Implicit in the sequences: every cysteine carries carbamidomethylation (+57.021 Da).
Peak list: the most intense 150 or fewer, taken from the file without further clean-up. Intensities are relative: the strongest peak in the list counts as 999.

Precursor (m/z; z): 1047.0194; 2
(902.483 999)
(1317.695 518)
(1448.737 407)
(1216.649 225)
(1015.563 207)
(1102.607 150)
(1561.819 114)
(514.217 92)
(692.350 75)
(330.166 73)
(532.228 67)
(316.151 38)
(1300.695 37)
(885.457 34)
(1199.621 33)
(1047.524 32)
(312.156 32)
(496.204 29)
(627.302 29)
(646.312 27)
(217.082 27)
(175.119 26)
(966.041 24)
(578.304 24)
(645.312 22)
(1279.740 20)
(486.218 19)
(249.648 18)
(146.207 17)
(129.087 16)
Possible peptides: {"SDISELMTNSLPINFANAR": "99%"}
Molecular formula: C89H145N25O31S
Backbone bonds with an ion: 11 of 18
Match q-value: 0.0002
Taxon: Trichoplusia ni
Measured neutral mass: 2092.024 Da
Identified fragments:
y_1	175.119
internal SE	217.082
internal ISE-H2O	312.156
b_3	316.151
internal ISE	330.166
b_5-H2O	514.217
b_5	532.228
y_5	578.304
b_6-H2O	627.302
b_6	645.312
y_6	692.350
y_8-NH3	885.457
y_8	902.483
y_9	1015.563
y_10	1102.607
y_11-NH3	1199.621
y_11	1216.649
y_12	1317.695
y_13	1448.737
y_14	1561.819

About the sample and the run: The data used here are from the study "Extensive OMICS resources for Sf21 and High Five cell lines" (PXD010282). Species listed for the study: Spodoptera frugiperda and Trichoplusia ni. Recorded for this sample: strain: High Five; material: cells; extract: tryptic peptides, high pH reversed-phase prefractionated; method: MaxQuant Andromeda peak list, HCD FTMS. Protease for the digest: trypsin. Where isotope peaks gave a fragment's charge, it was converted to its singly charged m/z.